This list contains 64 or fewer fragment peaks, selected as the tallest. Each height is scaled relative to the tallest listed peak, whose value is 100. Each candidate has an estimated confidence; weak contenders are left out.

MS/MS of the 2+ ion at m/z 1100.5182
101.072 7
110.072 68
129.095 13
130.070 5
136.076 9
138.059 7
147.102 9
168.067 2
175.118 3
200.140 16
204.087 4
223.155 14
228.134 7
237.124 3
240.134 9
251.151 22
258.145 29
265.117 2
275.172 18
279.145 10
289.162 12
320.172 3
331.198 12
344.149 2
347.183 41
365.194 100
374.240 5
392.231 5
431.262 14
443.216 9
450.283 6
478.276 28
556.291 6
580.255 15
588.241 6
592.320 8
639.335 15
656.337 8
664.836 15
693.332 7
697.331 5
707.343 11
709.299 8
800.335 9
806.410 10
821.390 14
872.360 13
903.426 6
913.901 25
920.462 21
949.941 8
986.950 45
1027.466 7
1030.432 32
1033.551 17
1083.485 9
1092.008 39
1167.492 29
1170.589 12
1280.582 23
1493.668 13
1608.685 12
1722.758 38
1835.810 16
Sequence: NIHINDNVLHSAYEC(+45.99)GVQK [99%]
PTMs: methylthio (MMTS) blocking on C15; Intensity explained: 78%; Source protein: GDP-L-fucose synthase (TSTA3, A0A8V0XUH8); Protein positions: 92-110; Protein's organism: Gallus gallus; Neutral mass: 2199.022 Da; Order taken from the database: N1-I2, S11-A12
Peak annotations: 275.172 y2, 374.240 y3, 431.262 y4, 580.255 y5, 709.299 y6, 872.360 y7, 1030.432 y9, 1167.492 y10, 1280.582 y11, 1493.668 y13, 1722.758 y15, 986.950 y17^2+, 228.134 b2, 365.194 b3, 478.276 b4, 592.320 b5, 707.343 b6, 821.390 b7, 920.462 b8, 1033.551 b9, 1170.589 b10, 664.836 b12^2+, 913.901 b16^2+, 1027.466 b18^2+, 258.145 y2-NH3, 347.183 b3-H2O, 903.426 b8-NH3, 200.140 a2, 450.283 a4, 1092.008 precursor-NH3^2+, 223.155 int IH-CO, 251.151 int IH, 101.072 imm. Q, 110.072 imm. H, 136.076 imm. Y

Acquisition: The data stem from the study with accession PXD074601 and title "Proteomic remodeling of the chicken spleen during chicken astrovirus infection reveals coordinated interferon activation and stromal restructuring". This one is from Gallus gallus. Recorded for this sample: strain: specific-pathogen-free White Leghorn; material: spleen; time: 4 days post-infection. For digestion, trypsin was used. The instrument in this experiment was Q Exactive.